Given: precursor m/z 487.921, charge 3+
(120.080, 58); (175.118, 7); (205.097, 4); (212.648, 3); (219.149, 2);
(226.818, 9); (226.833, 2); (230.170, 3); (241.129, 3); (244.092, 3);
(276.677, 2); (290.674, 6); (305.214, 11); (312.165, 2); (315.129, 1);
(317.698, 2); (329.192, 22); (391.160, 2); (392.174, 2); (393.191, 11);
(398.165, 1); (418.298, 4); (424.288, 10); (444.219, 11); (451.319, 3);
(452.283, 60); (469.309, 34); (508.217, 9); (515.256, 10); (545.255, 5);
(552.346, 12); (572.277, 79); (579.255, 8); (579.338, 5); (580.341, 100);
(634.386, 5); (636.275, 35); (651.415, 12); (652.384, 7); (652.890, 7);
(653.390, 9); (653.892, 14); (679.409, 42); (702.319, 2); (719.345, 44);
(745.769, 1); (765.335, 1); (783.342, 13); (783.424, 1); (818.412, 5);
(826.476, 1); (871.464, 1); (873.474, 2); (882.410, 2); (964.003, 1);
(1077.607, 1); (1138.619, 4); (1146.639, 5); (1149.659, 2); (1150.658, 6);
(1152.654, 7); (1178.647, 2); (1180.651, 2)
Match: (+304.21)-FQVFGADAM(+15.99)R
ID confidence: 99%
Other candidates: none
Modifications: a TMTpro tag on the N-terminus and oxidation on M9
Theoretical neutral mass: 1460.7407 Da
Bond coverage: 8 of 9
Order not shown by the fragments: A8-M9
Annotated peaks: 120.080 = Imm-F, 175.118 = y1, 205.097 = int. FG, 244.092 = int. GAD, 305.214 = cleaved tag, 315.129 = int. GADA, 329.192 = y3-CH4SO, 391.160 = int. FGAD, 392.174 = y7(2+), 393.191 = y3, 424.288 = a1, 444.219 = y4-CH4SO, 452.283 = b1, 508.217 = y4, 515.256 = y5-CH4SO, 552.346 = a2, 572.277 = y6-CH4SO, 579.255 = y5, 580.341 = b2, 636.275 = y6, 651.415 = a3, 679.409 = b3, 719.345 = y7-CH4SO, 765.335 = y7-H2O, 783.342 = y7, 818.412 = y8-CH4SO, 826.476 = b4, 882.410 = y8

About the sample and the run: The digest was prepared with trypsin. The peptides were measured on Orbitrap Fusion Lumos.